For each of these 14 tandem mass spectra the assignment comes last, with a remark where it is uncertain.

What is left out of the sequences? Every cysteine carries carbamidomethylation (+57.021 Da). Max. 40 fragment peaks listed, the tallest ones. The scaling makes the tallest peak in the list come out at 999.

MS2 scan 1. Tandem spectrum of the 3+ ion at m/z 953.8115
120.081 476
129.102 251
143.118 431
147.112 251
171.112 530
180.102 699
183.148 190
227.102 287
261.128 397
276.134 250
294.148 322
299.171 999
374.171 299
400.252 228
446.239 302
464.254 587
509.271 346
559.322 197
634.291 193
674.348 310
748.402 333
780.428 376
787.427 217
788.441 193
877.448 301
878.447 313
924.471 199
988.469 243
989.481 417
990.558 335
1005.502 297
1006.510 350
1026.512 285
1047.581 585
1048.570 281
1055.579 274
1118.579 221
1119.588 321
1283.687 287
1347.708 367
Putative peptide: unidentified

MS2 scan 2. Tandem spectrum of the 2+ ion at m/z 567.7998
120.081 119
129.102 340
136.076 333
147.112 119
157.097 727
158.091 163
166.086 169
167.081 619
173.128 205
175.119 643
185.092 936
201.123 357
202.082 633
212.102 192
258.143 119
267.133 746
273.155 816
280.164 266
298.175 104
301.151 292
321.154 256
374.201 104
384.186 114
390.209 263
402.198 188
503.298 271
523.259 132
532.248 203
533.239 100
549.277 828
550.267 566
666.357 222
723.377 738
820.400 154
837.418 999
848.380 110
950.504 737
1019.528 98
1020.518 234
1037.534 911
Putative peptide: unidentified

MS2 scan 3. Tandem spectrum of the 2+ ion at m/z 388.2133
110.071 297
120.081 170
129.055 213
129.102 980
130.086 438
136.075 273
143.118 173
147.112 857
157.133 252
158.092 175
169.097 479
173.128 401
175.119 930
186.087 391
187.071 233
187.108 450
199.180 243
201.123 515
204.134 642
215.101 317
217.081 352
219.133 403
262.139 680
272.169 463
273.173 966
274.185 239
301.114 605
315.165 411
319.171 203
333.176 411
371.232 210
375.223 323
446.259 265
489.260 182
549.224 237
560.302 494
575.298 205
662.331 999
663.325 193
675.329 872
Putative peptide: ISEIEGK (confidence 95%)
Elemental formula: C33H58N8O13
Peaks accounted for: 129.102 y1-H2O, 130.086 y1-NH3, 147.112 y1, 173.128 a2, 187.108 y2-NH3, 201.123 b2, 204.134 y2, 315.165 y3-H2O, 333.176 y3, 446.259 y4, 575.298 y5, 662.331 y6

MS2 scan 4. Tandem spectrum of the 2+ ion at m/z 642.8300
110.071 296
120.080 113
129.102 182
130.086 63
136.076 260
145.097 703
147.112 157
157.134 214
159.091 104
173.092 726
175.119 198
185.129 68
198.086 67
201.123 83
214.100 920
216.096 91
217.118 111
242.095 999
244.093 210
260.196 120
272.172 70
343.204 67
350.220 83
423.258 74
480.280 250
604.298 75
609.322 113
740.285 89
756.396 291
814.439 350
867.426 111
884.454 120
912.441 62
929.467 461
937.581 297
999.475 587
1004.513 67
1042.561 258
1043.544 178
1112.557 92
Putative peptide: none found

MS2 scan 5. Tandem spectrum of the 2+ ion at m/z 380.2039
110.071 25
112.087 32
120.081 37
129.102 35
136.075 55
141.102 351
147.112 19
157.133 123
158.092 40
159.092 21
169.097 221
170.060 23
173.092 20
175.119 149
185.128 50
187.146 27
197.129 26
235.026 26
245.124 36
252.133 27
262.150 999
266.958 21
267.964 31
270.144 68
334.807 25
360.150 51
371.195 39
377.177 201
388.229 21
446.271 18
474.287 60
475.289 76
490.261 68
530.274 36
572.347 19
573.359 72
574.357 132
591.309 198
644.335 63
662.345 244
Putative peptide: none found

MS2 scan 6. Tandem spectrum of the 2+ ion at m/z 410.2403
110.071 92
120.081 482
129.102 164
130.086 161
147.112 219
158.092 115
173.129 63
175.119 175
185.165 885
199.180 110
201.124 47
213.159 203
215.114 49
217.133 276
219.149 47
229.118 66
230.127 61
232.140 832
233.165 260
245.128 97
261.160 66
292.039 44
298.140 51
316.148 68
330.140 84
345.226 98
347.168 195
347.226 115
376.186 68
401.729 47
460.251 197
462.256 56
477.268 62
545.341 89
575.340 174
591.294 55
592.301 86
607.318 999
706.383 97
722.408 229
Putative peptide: LVFIDGR (confidence 98%)
Elemental formula: C38H62N10O10
Peaks accounted for: 120.081 Imm-F, 158.092 y1-NH3, 175.119 y1, 185.165 a2, 201.124 int ID-CO, 213.159 b2, 215.114 y2-NH3, 229.118 int ID, 232.140 y2, 233.165 int FI-CO, 261.160 int FI, 330.140 y3-NH3, 347.168 y3, 376.186 int FID, 401.729 parent-NH3^2+, 460.251 y4, 607.318 y5, 706.383 y6

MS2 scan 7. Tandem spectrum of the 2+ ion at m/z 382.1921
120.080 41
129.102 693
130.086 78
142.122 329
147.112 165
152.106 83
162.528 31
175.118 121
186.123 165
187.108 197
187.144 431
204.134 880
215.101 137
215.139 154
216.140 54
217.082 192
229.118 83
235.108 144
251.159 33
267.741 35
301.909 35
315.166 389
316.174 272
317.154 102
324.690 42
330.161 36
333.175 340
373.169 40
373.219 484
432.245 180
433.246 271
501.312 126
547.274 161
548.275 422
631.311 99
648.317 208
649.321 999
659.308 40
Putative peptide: unidentified

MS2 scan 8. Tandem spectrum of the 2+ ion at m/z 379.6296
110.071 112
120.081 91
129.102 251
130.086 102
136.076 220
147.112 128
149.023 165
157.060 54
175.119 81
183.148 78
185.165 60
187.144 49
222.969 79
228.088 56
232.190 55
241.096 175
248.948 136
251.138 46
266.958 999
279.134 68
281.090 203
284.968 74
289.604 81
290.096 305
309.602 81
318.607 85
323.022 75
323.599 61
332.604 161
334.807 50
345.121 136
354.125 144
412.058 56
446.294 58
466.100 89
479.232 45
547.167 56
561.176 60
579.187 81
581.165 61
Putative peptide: unassigned

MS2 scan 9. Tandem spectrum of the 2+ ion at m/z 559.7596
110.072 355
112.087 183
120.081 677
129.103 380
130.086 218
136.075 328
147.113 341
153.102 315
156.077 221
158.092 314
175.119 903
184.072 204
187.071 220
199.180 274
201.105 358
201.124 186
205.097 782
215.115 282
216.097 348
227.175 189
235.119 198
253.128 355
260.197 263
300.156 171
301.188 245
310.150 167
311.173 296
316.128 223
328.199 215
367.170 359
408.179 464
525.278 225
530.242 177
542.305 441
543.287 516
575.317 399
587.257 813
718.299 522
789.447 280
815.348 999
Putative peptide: no reliable match

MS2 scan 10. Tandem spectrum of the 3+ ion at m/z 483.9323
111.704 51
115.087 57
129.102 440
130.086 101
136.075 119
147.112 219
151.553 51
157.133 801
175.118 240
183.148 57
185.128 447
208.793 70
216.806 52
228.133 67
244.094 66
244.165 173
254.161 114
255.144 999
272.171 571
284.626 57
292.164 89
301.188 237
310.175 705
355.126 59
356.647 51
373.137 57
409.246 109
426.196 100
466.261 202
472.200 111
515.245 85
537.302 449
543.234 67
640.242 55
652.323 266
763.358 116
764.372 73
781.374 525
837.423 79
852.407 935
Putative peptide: none found

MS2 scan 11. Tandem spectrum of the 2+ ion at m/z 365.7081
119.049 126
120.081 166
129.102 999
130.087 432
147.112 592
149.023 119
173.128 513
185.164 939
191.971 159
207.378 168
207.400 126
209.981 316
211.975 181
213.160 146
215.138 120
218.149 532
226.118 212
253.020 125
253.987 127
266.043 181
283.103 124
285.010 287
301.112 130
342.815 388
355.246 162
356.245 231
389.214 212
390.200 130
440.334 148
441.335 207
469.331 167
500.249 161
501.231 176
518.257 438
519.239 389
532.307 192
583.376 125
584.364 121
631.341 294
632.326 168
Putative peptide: VLEGNAK (confidence 90%)
Elemental formula: C31H55N9O11
Peaks accounted for: 129.102 y1-H2O, 130.087 y1-NH3, 147.112 y1, 185.164 a2, 213.160 b2, 218.149 y2, 283.103 int EGN-H2O, 301.112 int EGN, 389.214 y4, 500.249 y5-H2O, 501.231 y5-NH3, 518.257 y5, 631.341 y6

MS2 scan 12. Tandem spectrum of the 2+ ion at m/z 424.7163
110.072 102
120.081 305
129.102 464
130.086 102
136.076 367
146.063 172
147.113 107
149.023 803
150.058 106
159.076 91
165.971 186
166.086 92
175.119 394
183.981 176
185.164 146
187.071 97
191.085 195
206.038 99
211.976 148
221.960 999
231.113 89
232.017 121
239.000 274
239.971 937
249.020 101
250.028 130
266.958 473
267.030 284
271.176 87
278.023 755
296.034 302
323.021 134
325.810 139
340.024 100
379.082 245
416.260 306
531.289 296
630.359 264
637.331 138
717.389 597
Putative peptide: MSVDQLR (confidence 90%)
Elemental formula: C34H61N11O12S
Peaks accounted for: 175.119 y1, 191.085 a2, 271.176 y2-NH3, 416.260 y3, 531.289 y4, 630.359 y5, 717.389 y6

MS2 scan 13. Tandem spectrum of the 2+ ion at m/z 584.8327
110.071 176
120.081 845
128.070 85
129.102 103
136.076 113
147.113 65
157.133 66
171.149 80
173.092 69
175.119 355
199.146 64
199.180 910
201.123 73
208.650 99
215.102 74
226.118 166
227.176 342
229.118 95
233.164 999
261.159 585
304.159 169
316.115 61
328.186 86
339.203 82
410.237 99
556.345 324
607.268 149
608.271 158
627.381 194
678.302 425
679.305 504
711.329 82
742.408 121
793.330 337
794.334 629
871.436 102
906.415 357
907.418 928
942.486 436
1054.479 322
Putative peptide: LIAEDAPQLAK (confidence 95%)
Elemental formula: C52H89N13O17
Peaks accounted for: 129.102 y1-H2O, 147.113 y1, 199.180 a2, 201.123 y2-NH3, 227.176 b2, 316.115 int AED, 339.203 int PQL, 410.237 int APQL, 556.345 y5, 627.381 y6, 742.408 y7, 942.486 y9

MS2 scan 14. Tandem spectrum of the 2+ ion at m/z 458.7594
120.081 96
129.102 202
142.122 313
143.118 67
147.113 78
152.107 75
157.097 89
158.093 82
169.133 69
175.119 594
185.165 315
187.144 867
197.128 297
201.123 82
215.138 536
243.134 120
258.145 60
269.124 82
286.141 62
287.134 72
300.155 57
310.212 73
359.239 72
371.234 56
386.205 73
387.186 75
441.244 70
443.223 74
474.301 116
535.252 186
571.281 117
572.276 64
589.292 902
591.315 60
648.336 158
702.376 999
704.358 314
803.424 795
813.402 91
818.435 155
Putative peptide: ITIEGVER (confidence 85%)
Elemental formula: C39H69N11O14
Peaks accounted for: 129.102 int GV-CO, 157.097 int GV, 158.093 y1-NH3, 175.119 y1, 187.144 a2, 197.128 b2-H2O, 215.138 b2, 243.134 int IE, 286.141 y5-H2O^2+, 287.134 y2-NH3, 300.155 int IEG, 310.212 b3-H2O, 386.205 y3-NH3, 443.223 y4-NH3, 571.281 y5-H2O, 589.292 y5, 702.376 y6, 803.424 y7

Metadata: The digest was prepared with trypsin. Spectra were recorded on Q Exactive using HCD fragmentation.